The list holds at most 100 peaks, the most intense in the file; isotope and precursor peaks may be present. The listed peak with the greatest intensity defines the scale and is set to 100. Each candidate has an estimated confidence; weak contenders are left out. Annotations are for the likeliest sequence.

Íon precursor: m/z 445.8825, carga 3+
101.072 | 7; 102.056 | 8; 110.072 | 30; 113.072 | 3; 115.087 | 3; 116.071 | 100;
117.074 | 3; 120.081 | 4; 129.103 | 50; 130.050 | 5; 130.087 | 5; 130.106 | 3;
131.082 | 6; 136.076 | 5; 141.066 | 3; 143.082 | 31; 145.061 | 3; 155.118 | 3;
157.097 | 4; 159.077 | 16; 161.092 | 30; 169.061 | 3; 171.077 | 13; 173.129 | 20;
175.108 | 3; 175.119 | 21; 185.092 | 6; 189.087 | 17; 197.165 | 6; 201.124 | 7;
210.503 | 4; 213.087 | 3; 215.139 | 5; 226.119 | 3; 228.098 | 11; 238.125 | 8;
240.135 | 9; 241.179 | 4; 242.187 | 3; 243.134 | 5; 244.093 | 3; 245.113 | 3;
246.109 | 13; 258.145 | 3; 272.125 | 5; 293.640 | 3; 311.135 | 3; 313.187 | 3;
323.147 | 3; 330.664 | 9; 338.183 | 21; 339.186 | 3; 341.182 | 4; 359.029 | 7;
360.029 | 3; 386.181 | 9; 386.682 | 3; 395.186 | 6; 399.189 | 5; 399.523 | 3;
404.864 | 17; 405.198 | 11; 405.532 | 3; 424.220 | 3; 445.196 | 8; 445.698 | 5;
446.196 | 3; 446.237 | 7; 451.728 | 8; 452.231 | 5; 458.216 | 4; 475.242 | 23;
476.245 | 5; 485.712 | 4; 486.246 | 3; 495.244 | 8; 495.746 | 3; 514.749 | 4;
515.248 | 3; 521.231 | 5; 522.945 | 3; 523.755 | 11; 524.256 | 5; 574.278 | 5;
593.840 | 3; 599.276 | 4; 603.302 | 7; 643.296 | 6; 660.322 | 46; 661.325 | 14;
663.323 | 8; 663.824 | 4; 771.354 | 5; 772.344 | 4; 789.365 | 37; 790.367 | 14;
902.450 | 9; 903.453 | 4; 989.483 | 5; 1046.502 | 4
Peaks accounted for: [(175.119, "y1 +R"), (338.183, "y2 +Y"), (475.242, "y3 +H"), (238.125, "y3^2"), (603.302, "y4 +Q"), (660.322, "y5 +G"), (330.664, "y5^2"), (789.365, "y6 +E"), (395.186, "y6^2"), (902.450, "y7 +L"), (451.728, "y7^2"), (989.483, "y8 +S"), (495.244, "y8^2"), (1046.502, "y9 +G"), (523.755, "y9^2"), (574.278, "y10^2 +T"), (189.087, "b2 +ST"), (458.216, "y3-NH3"), (293.640, "y4-NH3^2"), (643.296, "y5-NH3"), (771.354, "y6-H2O"), (772.344, "y6-NH3"), (386.181, "y6-H2O^2"), (514.749, "y9-H2O^2"), (171.077, "b2-H2O"), (272.125, "b3-H2O"), (161.092, "a2"), (131.082, "int. TG-CO"), (141.066, "int. TG-H2O"), (145.061, "int. GS"), (159.077, "int. TG"), (173.129, "int. SL-CO"), (201.124, "int. SL"), (215.139, "int. LE-CO"), (228.098, "int. TGS-H2O"), (240.135, "int. GSL-H2O"), (243.134, "int. LE"), (246.109, "int. TGS"), (258.145, "int. GSL"), (323.147, "int. GQH"), (101.072, "imm. Q"), (102.056, "imm. E"), (110.072, "imm. H"), (136.076, "imm. Y"), (339.186, "y2 M+1"), (386.682, "y6-H2O^2 M+1"), (452.231, "y7^2 M+1"), (476.245, "y3 M+1"), (495.746, "y8^2 M+1"), (515.248, "y9-H2O^2 M+1"), (524.256, "y9^2 M+1"), (661.325, "y5 M+1"), (790.367, "y6 M+1"), (903.453, "y7 M+1")]
Best hit: STTGSLEGQHYR, 99%
Molecular formula: C55H86N18O21
Monoisotopic mass: 1334.6215 Da
Mass error: +3.1 ppm
Cleavages seen: 10 of 11
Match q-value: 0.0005
Measured neutral mass: 1334.626 Da
Termini: one end was not made by the enzyme

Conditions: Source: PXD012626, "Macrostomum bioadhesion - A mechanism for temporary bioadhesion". Sampled organism(s): Macrostomum lignano. Footprint, tail tissue or PNA pull-down proteins reduced (DTT), alkylated (iodoacetamide), digested with trypsin, chymotrypsin, V8, LysC or LysN, ZipTip C18 cleanup; nano-HPLC C18 column coupled to Q Exactive. Recorded for this sample: strain: DV1; material: tail tissue; extract: deglycosylated. The protein sample was treated with Lys-N for digestion. Mass spectrometer: Q Exactive. Fragmentation method: HCD.